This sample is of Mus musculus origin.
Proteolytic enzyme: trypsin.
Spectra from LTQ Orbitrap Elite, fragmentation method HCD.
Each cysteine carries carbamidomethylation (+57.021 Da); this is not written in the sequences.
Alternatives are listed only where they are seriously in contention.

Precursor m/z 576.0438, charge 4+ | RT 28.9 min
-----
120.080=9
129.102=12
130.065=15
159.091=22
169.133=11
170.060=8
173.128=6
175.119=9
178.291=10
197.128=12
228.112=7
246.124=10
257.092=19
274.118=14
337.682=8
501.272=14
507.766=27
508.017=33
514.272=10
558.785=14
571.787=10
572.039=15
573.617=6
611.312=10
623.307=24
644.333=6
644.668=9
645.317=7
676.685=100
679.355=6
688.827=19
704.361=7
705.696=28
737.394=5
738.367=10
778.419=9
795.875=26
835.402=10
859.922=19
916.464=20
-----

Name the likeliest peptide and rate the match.
WSPVIKDVMEDVVEDRLDR (0.99)

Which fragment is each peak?
imm. W (159.091); internal-PV-CO (169.133); y1 (175.119); internal-PV (197.128); a2 (246.124); b2 (274.118); y5(2+) (337.682); y8(2+) (501.272); y17(4+) (507.766); y17(4+) 13C (508.017); y9(2+) (558.785); prec-NH3(4+) (571.787); prec-NH3(4+) 13C (572.039); y14(3+) (573.617); y15(3+) (611.312); y10(2+) (623.307); y16(3+) (644.333); y16(3+) 13C (644.668); y17(3+) (676.685); y11(2+) (688.827); y18(3+) (705.696); y12(2+) (738.367); y13(2+) (795.875); y14(2+) (859.922); y15(2+) (916.464)